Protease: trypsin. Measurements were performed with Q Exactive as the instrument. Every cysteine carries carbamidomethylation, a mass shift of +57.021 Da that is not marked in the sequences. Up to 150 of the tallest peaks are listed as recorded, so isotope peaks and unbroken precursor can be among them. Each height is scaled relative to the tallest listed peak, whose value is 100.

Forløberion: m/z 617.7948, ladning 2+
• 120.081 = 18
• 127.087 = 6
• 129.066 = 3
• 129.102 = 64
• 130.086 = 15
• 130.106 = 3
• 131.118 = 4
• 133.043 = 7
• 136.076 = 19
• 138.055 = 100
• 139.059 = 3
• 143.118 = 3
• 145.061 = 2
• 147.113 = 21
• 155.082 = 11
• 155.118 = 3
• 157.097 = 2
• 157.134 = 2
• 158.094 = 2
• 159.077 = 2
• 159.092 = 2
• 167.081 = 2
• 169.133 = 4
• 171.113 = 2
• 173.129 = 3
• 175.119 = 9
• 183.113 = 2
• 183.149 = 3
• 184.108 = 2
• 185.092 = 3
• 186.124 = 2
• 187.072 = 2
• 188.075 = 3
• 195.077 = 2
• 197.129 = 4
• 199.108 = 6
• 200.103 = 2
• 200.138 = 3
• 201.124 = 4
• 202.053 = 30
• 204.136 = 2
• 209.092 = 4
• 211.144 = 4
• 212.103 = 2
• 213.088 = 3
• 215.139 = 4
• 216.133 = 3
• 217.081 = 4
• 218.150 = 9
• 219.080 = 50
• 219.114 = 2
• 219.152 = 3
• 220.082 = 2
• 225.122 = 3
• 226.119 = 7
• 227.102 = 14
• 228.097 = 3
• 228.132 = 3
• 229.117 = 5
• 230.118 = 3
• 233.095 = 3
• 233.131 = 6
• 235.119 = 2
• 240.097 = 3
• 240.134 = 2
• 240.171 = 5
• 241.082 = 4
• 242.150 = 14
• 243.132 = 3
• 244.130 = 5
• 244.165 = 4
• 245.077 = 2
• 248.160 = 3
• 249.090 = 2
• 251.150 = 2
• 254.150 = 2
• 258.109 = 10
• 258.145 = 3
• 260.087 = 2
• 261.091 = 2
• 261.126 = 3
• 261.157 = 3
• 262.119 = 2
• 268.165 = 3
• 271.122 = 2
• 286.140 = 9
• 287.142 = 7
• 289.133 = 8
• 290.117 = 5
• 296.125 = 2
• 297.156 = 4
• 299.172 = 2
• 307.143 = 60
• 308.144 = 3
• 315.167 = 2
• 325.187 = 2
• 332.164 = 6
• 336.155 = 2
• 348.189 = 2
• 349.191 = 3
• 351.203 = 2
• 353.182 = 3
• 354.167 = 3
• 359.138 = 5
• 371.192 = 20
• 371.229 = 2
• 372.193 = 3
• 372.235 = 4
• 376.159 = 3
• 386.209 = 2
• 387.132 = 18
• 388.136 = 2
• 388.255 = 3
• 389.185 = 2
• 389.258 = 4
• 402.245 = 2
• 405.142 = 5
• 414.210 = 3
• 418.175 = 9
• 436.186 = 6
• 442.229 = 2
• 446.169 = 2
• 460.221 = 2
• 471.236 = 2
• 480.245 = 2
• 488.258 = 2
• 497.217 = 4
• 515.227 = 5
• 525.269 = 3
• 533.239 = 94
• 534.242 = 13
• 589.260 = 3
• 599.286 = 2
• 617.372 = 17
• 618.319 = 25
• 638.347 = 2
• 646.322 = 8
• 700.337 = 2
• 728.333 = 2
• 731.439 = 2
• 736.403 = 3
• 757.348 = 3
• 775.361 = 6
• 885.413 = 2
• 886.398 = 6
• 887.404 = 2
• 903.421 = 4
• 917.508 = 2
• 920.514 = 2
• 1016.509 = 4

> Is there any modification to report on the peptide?
Yes. Reportable: oxidation on M2.

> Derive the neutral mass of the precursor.
Subtract 1.00728 from the m/z and multiply the result by 2: 1233.575 Da.

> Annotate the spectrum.
- 129.102: y1-H2O
- 130.086: y1-NH3
- 130.106: y1-H2O isotope
- 133.043: C(cam) immonium
- 147.113: y1
- 155.082: b2-CH4SO
- 219.080: b2
- 220.082: b2 isotope
- 268.165: b3-CH4SO
- 289.133: y2-H2O
- 290.117: y2-NH3
- 307.143: y2
- 308.144: y2 isotope
- 332.164: b3
- 353.182: IQE-H2O internal
- 371.192: IQE internal
- 372.193: IQE internal isotope
- 387.132: PEC internal
- 388.136: PEC internal isotope
- 389.185: M(+15.99)IQ internal
- 418.175: y3-H2O
- 436.186: y3
- 460.221: b4
- 515.227: y4-H2O
- 525.269: b5-CH4SO
- 533.239: y4
- 534.242: y4 isotope
- 589.260: b5
- 638.347: b6-CH4SO
- 646.322: y5
- 757.348: y6-H2O
- 775.361: y6
- 885.413: y7-H2O
- 886.398: y7-NH3
- 887.404: y7-NH3 isotope
- 903.421: y7
- 1016.509: y8

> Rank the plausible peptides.
  AM(+15.99)IQEIPECK, probability 0.99

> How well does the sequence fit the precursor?
Expected m/z 617.7939; deviation +1.4 ppm.

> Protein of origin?
Small ribosomal subunit protein uS3 (rpsC, Q73PM6), residues 41 to 50.

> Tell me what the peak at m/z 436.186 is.
The annotation at m/z 436.186 is y3, which stands for the last 3 residues (ECK), charge 1+.